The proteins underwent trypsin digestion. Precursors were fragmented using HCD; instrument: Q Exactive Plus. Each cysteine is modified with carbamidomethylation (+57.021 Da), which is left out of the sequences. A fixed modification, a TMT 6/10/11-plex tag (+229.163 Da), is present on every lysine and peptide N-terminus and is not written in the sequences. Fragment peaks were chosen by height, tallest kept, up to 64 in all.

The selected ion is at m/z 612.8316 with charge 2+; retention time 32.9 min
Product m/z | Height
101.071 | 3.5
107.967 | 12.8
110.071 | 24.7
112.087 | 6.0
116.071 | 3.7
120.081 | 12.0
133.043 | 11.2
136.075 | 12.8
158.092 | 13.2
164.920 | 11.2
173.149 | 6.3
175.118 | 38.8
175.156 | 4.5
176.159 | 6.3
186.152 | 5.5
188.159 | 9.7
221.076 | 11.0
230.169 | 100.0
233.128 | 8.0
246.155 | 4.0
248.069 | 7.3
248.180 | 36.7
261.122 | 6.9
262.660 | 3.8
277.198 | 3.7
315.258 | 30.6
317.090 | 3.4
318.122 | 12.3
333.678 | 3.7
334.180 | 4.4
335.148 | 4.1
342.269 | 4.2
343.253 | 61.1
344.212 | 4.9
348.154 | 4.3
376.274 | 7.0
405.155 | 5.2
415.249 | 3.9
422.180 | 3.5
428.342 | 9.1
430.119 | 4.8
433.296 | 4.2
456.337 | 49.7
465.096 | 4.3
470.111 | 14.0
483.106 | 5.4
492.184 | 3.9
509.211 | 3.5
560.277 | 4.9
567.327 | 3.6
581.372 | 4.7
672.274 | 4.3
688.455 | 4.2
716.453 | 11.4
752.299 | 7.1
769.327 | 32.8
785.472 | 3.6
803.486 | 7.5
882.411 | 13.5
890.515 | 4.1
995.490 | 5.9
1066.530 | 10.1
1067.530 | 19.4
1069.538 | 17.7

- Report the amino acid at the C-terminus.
  Arginine, written R.

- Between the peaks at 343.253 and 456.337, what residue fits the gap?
  Observed difference: 113.084. Matching residue: leucine or isoleucine (L/I). Residue mass: 113.084.

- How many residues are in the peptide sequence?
  The peptide has 8 residues.

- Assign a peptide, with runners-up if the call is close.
  LLPYSSCR
Estimated confidence: 99%

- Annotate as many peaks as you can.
  175.118  y1
335.148  y2
422.180  y3
509.211  y4
672.274  y5
769.327  y6
882.411  y7
343.253  b1
456.337  b2
716.453  b4
803.486  b5
890.515  b6
158.092  y1-NH3
318.122  y2-NH3
405.155  y3-NH3
492.184  y4-NH3
752.299  y6-NH3
785.472  b5-H2O
315.258  a1
428.342  a2
688.455  a4
233.128  PY-CO internal
248.069  SC internal
261.122  PY internal
348.154  PYS internal
112.087  imm. R-NH3
133.043  imm. C(cam)
136.075  imm. Y
230.169  tag ion

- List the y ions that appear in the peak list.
  y1, y2, y3, y4, y5, y6 and y7.

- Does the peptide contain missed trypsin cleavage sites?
  No site was missed.

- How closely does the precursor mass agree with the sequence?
  Calc. m/z 612.8340, error -4.0 ppm.